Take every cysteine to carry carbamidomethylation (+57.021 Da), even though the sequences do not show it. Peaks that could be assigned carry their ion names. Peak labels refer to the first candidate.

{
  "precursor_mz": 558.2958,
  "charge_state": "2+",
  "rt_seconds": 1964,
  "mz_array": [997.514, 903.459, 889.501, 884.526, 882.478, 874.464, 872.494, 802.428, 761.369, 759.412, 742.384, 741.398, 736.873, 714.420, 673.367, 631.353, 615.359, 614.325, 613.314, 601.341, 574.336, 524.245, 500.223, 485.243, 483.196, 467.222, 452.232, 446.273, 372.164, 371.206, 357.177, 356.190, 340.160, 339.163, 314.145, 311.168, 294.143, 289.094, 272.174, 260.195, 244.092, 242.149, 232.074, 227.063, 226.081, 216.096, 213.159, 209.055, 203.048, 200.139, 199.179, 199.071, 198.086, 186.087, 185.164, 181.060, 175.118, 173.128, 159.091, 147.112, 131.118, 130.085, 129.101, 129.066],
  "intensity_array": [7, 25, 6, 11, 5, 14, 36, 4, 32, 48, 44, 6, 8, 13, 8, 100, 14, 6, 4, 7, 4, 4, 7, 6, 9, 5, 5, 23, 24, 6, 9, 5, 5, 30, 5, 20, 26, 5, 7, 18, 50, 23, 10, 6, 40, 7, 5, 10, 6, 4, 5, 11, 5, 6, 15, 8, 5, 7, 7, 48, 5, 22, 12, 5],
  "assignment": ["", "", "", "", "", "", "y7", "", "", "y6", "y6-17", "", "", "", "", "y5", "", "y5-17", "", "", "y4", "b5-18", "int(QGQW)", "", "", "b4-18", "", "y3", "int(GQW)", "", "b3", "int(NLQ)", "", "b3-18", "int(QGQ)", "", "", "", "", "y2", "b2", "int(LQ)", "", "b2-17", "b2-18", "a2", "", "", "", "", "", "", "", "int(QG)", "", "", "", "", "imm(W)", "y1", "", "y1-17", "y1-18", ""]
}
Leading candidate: ENLQGQWIK (confidence 0.99)
Formula: C50H78N14O15
Theoretical neutral mass: 1114.5771 Da
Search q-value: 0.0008
Species: Caenorhabditis elegans
Neutral mass: 1114.577 Da
Residues the ladder does not order: E1-N2

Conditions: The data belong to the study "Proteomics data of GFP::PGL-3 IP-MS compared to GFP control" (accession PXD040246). Organism of origin: Caenorhabditis elegans. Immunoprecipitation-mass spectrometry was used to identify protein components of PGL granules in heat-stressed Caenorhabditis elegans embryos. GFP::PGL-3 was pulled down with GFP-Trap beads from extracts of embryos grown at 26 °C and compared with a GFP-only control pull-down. The enzyme used for digestion was trypsin. Peptides were fragmented with HCD and the spectra were recorded on Orbitrap Exploris 480.